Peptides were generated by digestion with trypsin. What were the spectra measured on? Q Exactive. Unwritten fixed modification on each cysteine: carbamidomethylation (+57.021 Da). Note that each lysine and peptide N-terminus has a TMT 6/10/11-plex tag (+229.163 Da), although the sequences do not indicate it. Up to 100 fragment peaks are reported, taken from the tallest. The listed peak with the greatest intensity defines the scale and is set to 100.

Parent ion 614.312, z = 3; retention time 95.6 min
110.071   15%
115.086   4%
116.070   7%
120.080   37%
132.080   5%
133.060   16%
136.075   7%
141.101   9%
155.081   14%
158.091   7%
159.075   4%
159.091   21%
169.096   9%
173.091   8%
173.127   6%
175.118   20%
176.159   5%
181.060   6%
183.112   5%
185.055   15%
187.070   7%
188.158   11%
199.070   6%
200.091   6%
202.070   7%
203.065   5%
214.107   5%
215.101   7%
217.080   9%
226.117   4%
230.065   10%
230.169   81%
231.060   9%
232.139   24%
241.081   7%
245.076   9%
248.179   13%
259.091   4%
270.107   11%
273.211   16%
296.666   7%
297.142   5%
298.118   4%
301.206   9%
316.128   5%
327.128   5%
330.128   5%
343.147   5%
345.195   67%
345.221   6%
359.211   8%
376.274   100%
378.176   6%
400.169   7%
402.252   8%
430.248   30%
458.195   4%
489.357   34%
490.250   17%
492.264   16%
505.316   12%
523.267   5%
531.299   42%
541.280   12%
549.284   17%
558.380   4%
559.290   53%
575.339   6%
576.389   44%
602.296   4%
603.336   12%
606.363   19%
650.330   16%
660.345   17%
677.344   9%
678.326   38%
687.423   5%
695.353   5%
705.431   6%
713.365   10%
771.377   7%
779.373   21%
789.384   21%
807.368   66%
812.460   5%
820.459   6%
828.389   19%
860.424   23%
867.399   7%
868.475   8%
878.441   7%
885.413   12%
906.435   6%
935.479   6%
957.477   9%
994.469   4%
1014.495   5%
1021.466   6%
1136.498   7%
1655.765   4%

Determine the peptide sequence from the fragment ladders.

With m/z 614.312 and charge 3+, the precursor has a neutral mass of 1839.914 Da.

y series (read from the C-terminus; start 19.018, water plus a proton):
y1 376.274: +357.256 = K(+229.16)
y2 489.357: +113.083 = L/I
y3 576.389: +87.032 = S
y4 705.431: +129.042 = E
y5 820.459: +115.028 = D
y6 935.479: +115.020 = D
End of the y ladder to MH+: 905.44 = residues not identified by this step

For the b series, read from the N-terminus and start from a proton (1.007):
b1 345.195: +344.188 = a gap consistent with D, after taking off the terminal +229.16
b2 492.264: +147.069 = F
b3 549.284: +57.020 = G
b4 678.326: +129.042 = E
b5 807.368: +129.042 = E
b6 906.435: +99.067 = V
b7 1021.466: +115.031 = D
b8 1136.498: +115.032 = D

Together the steps give [344.188]FGEEVDDESLK, with each open stretch written as its mass. Any L could be I.

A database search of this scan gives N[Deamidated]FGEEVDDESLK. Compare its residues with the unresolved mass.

344.188 = [TMT6plex]-N[Deamidated] (calculated 344.190)
Calculated mass 1839.914 Da; observed 1839.914 Da.

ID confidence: very high
What each peak is:
120.080 → Imm-F
230.169 → cleaved tag
330.128 → internal VDD
345.195 → b1
376.274 → y1
489.357 → y2
492.264 → b2
549.284 → b3
558.380 → y3-H2O
576.389 → y3
650.330 → a4
678.326 → b4
687.423 → y4-H2O
705.431 → y4
779.373 → a5
807.368 → b5
820.459 → y5
878.441 → a6
906.435 → b6
935.479 → y6
1021.466 → b7
1136.498 → b8